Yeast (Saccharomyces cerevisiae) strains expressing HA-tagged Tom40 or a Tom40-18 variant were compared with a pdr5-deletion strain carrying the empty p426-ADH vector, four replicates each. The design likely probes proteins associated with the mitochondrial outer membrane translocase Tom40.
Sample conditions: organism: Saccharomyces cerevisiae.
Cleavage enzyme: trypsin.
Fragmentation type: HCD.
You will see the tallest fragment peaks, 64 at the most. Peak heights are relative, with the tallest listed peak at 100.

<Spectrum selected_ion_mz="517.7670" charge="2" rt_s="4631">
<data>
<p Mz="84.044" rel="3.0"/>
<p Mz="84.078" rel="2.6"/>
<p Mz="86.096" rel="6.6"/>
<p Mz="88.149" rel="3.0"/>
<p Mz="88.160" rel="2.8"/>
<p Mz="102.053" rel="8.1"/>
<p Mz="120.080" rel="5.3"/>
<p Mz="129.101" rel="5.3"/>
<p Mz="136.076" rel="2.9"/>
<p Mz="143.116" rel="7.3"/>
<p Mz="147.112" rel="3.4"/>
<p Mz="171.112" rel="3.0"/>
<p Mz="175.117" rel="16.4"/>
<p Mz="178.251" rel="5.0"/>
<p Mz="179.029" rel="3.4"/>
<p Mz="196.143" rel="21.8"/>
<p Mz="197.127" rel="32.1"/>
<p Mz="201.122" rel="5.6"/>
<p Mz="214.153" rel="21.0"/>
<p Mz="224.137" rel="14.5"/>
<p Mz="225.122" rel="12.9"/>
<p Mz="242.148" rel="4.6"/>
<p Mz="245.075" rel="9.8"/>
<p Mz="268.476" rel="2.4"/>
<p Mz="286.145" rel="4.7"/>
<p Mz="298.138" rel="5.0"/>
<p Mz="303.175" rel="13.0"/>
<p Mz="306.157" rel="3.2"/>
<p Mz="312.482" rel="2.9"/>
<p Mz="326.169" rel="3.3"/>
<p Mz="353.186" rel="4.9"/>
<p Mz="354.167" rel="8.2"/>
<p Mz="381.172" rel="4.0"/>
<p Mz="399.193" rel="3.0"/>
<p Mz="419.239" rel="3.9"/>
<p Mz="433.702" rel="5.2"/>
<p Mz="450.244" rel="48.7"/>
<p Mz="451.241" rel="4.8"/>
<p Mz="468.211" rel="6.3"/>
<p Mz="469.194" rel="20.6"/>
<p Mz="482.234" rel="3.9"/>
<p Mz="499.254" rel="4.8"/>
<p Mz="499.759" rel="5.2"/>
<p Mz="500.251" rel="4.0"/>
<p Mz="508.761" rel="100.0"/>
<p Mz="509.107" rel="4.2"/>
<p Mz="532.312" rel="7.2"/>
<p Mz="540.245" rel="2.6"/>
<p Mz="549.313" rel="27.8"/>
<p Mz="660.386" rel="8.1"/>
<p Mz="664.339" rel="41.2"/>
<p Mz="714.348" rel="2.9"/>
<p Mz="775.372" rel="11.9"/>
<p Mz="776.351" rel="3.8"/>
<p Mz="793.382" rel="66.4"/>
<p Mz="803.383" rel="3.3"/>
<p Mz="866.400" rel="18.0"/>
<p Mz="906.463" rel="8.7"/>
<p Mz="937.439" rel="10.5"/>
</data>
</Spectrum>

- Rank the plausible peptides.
  QLEDVFQR - very high

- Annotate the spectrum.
  84.044 is imm E-H2O | 86.096 is imm L/I | 120.080 is imm F | 175.117 is y_1 | 214.153 is a_2 | 224.137 is b_2-H2O | 225.122 is b_2-NH3 | 242.148 is b_2 | 245.075 is ED internal | 286.145 is y_2-NH3 | 303.175 is y_2 | 354.167 is b_3-NH3 | 450.244 is y_3 | 468.211 is b_4-H2O | 469.194 is b_4-NH3 | 508.761 is prec-H2O^2+ | 549.313 is y_4 | 664.339 is y_5 | 714.348 is b_6-H2O | 775.372 is y_6-H2O | 776.351 is y_6-NH3 | 793.382 is y_6 | 906.463 is y_7